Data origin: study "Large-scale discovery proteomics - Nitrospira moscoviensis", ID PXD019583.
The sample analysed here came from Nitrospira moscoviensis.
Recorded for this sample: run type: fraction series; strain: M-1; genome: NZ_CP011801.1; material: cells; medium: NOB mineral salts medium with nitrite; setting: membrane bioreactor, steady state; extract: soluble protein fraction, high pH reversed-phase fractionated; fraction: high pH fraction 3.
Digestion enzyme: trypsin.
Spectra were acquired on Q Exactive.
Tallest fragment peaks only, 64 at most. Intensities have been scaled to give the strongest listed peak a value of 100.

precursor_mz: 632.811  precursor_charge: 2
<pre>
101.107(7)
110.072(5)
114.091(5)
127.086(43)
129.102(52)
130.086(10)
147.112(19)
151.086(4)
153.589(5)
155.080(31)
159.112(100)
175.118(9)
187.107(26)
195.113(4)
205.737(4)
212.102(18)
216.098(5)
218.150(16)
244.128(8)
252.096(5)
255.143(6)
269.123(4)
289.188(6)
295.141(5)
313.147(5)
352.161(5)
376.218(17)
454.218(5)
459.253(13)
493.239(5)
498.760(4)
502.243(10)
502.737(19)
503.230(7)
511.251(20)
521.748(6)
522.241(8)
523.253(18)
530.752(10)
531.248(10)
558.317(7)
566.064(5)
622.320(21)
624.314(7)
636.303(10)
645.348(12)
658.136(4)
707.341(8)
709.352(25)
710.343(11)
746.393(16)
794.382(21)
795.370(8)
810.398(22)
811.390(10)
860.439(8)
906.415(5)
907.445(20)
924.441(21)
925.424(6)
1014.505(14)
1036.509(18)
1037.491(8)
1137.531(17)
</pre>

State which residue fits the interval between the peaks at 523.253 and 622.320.
The gap amounts to 99.067; the matching residue is valine (V) at residue mass 99.068.

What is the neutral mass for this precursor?
Computed: 1263.607 Da. Method: (m/z − 1.00728) × 2.

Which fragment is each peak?
147.112 = y1 +K | 218.150 = y2 +A | 289.188 = y3 +A | 376.218 = y4 +S | 523.253 = y5 +M[Oxidation] | 622.320 = y6 +V | 709.352 = y7 +S | 810.398 = y8 +T | 924.441 = y9 +N | 511.251 = y10++ +P | 187.107 = b2 +SV | 244.128 = b3 +G | 129.102 = y1-H2O | 130.086 = y1-NH3 | 459.253 = y5-CH4SO | 860.439 = y9-CH4SO | 502.243 = y10-H2O++ | 502.737 = y10-NH3++ | 530.752 = y11-H2O++ | 531.248 = y11-NH3++ | 159.112 = a2 | 127.086 = internal-GP-CO | 155.080 = internal-GP | 212.102 = internal-PN | 216.098 = internal-NT | 269.123 = internal-GPN | 295.141 = internal-PNT-H2O | 313.147 = internal-PNT | 101.107 = imm. K

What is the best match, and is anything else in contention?
SVGPNTSVM[Oxidation]SAAK [near certain]

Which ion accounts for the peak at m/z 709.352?
The signal at m/z 709.352 is annotated y7: the last 7 residues (SVMSAAK), charge 1+.

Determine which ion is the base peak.
m/z 159.112 is labelled a2, which refers to the first 2 residues (SV), charge 1+, minus CO.

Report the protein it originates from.
CBS domain-containing protein (NITMOv2_1735, A0A0K2GB32), residues 15 to 27.